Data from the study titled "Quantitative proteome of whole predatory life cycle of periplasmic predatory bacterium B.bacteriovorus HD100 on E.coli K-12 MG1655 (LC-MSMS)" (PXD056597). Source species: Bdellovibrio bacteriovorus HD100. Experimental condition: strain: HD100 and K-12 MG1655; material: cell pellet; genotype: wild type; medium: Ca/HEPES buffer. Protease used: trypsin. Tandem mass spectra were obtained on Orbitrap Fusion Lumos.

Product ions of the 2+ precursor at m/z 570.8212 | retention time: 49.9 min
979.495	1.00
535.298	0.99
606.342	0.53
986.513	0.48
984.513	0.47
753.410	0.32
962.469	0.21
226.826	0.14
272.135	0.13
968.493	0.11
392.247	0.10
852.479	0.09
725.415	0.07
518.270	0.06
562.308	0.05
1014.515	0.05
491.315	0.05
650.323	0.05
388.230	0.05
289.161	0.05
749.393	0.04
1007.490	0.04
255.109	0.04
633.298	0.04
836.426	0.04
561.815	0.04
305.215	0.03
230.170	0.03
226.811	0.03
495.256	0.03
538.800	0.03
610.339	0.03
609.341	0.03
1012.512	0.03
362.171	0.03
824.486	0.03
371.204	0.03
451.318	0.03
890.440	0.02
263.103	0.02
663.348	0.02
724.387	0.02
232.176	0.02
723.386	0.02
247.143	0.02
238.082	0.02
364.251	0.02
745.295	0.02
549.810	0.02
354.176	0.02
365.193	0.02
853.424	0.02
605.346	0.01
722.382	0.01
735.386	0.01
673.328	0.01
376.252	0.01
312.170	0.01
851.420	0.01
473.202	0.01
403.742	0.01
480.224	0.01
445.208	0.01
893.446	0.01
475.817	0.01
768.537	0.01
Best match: (tmtpro)-SVDFVNR
How sure: confident
Chemical formula: C44[13C]7H82N12[15N]2O15; Mass error: +1.7 ppm; Intensity explained: 47%; Source protein: PAS domain-containing protein (Bd3679, Q6MH77); Residues: 171-177; Order taken from the database: N6-R7
Identified fragments: [(289.161, "y2"), (388.230, "y3"), (535.298, "y4"), (650.323, "y5"), (749.393, "y6"), (392.247, "b1"), (491.315, "b2"), (606.342, "b3"), (753.410, "b4"), (852.479, "b5"), (272.135, "y2-NH3"), (371.204, "y3-NH3"), (518.270, "y4-NH3"), (633.298, "y5-NH3"), (364.251, "a1"), (725.415, "a4"), (824.486, "a5"), (561.815, "precursor-H2O^2"), (562.308, "precursor-NH3^2"), (247.143, "int(FV)"), (263.103, "int(DF)"), (362.171, "int(VDF)"), (305.215, "whole tag")]